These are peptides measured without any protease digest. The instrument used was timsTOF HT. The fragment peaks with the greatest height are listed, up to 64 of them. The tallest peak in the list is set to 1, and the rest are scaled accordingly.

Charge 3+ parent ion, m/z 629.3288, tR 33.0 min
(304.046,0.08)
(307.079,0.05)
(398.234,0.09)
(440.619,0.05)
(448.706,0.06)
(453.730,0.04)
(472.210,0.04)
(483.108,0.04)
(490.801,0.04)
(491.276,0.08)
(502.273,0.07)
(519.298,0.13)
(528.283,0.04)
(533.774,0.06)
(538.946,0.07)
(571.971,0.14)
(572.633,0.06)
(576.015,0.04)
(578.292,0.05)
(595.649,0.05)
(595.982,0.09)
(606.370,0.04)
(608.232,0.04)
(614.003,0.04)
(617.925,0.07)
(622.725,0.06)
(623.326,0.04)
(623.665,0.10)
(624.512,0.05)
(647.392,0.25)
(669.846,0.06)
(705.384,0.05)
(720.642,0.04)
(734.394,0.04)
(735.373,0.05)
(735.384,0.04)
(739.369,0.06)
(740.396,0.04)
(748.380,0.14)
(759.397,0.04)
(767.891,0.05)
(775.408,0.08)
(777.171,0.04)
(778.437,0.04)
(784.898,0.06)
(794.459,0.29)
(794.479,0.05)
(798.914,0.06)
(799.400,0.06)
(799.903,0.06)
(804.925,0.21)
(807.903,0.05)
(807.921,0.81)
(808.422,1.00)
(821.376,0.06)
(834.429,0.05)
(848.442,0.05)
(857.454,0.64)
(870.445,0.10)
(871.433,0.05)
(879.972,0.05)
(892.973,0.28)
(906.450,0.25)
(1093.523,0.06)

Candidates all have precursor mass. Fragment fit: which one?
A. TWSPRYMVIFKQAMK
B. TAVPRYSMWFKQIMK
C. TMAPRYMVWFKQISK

Answer: B

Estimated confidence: confident
Explained peaks: b8^2+ at 453.730; y4-NH3 at 502.273; y4 at 519.298; y12^3+ at 538.946; y13^3+ at 571.971; y14^3+ at 595.649; y14^3+ M+1 at 595.982; parent-H2O^3+ at 623.326; parent-NH3^3+ at 623.665; y5 at 647.392; b12-H2O^2+ at 739.369; b12^2+ at 748.380; y11^2+ at 759.397; b7 at 775.408; y6 at 794.459; y12-H2O^2+ at 798.914; y12-NH3^2+ at 799.400; y12-NH3^2+ M+1 at 799.903; b13^2+ at 804.925; y12^2+ at 807.921; y12^2+ M+1 at 808.422; internal-PRYSMW at 821.376; y13-H2O^2+ at 848.442; y13^2+ at 857.454; b14^2+ at 870.445; y14^2+ at 892.973; b8 at 906.450